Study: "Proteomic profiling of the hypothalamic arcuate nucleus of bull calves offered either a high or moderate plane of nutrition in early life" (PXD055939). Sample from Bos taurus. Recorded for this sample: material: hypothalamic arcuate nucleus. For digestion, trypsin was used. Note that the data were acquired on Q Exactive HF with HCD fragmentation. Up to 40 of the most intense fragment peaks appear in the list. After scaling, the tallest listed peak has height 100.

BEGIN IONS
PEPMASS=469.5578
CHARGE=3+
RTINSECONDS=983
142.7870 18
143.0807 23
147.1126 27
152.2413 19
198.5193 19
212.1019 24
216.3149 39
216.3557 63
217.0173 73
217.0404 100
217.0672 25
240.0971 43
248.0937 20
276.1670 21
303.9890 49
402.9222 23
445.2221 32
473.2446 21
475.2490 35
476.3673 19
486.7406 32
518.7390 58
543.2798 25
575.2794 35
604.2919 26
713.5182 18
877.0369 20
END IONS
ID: EQLM[Oxidation]REEAEQK
Confidence: 0.99
Next best: n/a
Molecular formula: C56H95N17O23S | Monoisotopic mass: 1405.6507 Da | Precursor mass error: +0.6 ppm | Bond coverage: 6 of 10 | Protein: Caprin-1 (CAPRIN1, Q1LZB6) | Position in protein: 132-142 | Species: Bos taurus | Precursor neutral mass: 1405.652 Da
Peak annotations:
ion	m/z
y8²⁺	518.7390
b2-H2O	240.0971
y9²⁺	575.2794
y4	475.2490
y7²⁺	445.2221
y8-CH4SO²⁺	486.7406
y1	147.1126
y5	604.2919
y9-CH4SO²⁺	543.2798